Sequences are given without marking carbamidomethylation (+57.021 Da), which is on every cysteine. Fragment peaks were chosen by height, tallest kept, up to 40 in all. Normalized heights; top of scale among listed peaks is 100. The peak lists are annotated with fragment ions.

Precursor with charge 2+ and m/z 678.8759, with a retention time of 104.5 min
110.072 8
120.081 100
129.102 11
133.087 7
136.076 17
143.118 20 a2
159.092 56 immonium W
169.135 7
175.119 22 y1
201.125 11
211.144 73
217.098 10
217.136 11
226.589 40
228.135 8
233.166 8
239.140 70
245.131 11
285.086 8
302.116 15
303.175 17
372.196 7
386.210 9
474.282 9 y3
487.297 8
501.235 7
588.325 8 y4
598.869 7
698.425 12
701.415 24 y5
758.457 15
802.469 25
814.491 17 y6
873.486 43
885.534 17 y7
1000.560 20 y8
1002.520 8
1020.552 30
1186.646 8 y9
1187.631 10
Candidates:
#1 GLWDALLNWLR (prob. 0.99)
Modifications: none
Monoisotopic mass: 1355.7350 Da
Precursor mass error: +1.7 ppm
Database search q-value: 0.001
Protein match: ADP-ribosylation factor-like protein 8b (ARL8B, Q93Y31)
Taxon: Arabidopsis thaliana
Measured neutral mass: 1355.737 Da

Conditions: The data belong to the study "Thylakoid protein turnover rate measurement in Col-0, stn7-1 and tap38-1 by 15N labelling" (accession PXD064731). The sample is from Arabidopsis thaliana. Conditions of this sample: strain: Col-0; genotype: wild type; treatment: 15N metabolic labelling. Peptides were produced with trypsin as the protease. The spectra come from Orbitrap Exploris 240, and fragmentation was by HCD.